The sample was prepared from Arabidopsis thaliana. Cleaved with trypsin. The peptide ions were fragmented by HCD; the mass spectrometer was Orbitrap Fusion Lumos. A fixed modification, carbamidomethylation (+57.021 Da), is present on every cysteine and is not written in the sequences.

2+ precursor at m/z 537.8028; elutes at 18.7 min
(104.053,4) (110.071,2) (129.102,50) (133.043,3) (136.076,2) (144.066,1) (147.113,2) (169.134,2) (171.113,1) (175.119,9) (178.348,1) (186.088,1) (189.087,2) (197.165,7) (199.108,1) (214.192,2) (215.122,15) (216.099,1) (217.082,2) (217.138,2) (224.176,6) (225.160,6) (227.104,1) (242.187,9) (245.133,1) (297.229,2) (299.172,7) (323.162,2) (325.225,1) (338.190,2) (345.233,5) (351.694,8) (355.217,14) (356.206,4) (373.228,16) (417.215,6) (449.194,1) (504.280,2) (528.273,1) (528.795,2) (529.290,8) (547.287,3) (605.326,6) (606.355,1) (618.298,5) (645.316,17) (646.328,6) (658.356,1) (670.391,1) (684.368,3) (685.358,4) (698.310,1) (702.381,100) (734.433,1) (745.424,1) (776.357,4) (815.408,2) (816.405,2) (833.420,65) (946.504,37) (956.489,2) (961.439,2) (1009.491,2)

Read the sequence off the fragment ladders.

The precursor, m/z 537.8028 with charge state 2+, has neutral mass 1073.591 Da.

y series (read from the C-terminus; start 19.018, water plus a proton):
y1 175.119: +156.101 = R
y ion 504.280: +329.161 = unidentified residues
y ion 605.326: +101.046 = T
y ion 702.381: +97.055 = P
y ion 833.420: +131.039 = M
y ion 946.504: +113.084 = L/I
The whole peptide (MH+) lies 128.09 above the last y ion, matching K

Series: b; read from: N-terminus; start: a proton (1.007):
b2 242.187: +241.180 = possibly K + L/I (order not shown)
b3 373.228: +131.041 = M
b ion 658.356: +285.128 = possibly E + R, or V + W (order not shown)
Gap between the last b ion and the whole peptide (MH+, less water): 398.23 = unidentified residues

Between the cleavages of b 658.356 and y 504.280, by the precursor mass: 87.03 = S
Between the cleavages of b 658.356 and y 175.119, by the precursor mass: 242.13 = possibly E + L/I, or K + N (order not shown)

So far the sequence reads KLMPTS[242.13 Da]R, with masses in place of the unread parts. Any L could be I.

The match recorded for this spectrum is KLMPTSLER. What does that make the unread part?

242.13 Da is LE, whose residues add up to 242.127.
Peptide mass: 1073.590 Da (calculated).

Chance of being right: 99%
Peaks accounted for: y6 (702.381), y7 (833.420), y8 (946.504), b3 (373.228), b3-H2O (355.217), y1 (175.119), b2 (242.187), y6 2+ (351.694), parent-NH3 2+ (529.290), b2-NH3 (225.160), y7 2+ (417.215), b2-H2O (224.176), y5 (605.326), a3 (345.233), b3-NH3 (356.206), y6-NH3 (685.358), Imm-M (104.053), y6-H2O (684.368), parent-H2O 2+ (528.795), y4 (504.280), y7-H2O (815.408), a2 (214.192), int TS (189.087), int LM-CO (217.138), int PT (199.108), b6 (658.356), int PT-CO (171.113), int LM (245.133)